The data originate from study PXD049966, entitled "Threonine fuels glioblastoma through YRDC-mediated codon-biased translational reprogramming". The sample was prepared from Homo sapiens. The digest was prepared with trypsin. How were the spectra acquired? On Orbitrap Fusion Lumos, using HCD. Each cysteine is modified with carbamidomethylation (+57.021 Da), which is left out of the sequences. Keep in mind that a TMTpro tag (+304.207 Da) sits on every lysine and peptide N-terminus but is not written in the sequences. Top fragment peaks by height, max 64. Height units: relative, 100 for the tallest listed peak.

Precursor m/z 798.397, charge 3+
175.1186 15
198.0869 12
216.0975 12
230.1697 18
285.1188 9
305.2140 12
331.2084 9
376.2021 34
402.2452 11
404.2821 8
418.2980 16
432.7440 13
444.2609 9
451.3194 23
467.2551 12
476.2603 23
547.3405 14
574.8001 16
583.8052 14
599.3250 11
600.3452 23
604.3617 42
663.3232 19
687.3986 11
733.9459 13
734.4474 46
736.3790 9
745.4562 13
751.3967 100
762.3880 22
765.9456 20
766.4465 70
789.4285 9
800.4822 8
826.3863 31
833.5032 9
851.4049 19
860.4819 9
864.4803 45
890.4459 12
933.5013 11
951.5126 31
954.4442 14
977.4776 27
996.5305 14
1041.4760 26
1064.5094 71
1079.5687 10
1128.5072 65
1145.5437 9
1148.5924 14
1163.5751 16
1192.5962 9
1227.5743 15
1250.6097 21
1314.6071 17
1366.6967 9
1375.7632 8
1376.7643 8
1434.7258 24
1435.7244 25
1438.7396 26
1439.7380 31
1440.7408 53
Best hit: LEGM(ox)LSQSVSSQYNM(ox)AGVR (high, 99%)
PTMs: oxidation on M4 and oxidation on M15; Molecular formula: C93[13C]7H166N26[15N]2O35S2; Calculated mass: 2392.1687 Da; Bonds covered: 16 of 18; Protein: Methylosome subunit pICln (CLNS1A, P54105); Location: 188-206; Measured neutral mass: 2392.169 Da; Order not fixed by the main ion series: N14-M15, G17-V18
Fragment annotation: 751.3967 -> b4, 1064.5094 -> y10-CH4SO, 1128.5072 -> y10, 1440.7408 -> b11 isotope, 864.4803 -> b5, 604.3617 -> b3, 951.5126 -> b6, 1439.7380 -> b11, 826.3863 -> y7, 977.4776 -> y9-CH4SO, 1041.4760 -> y9, 762.3880 -> y7-CH4SO, 1250.6097 -> y12-CH4SO, 663.3232 -> y6, 1314.6071 -> y12, 418.2980 -> b1, 1163.5751 -> y11-CH4SO, 1227.5743 -> y11, 175.1186 -> y1, 954.4442 -> y8, 547.3405 -> b2, 1148.5924 -> b8-H2O, 890.4459 -> y8-CH4SO, 305.2140 -> intact tag, 687.3986 -> b4-CH4SO, 933.5013 -> b6-H2O, 599.3250 -> y6-CH4SO, 402.2452 -> y4, 1079.5687 -> b7, 331.2084 -> y3, 800.4822 -> b5-CH4SO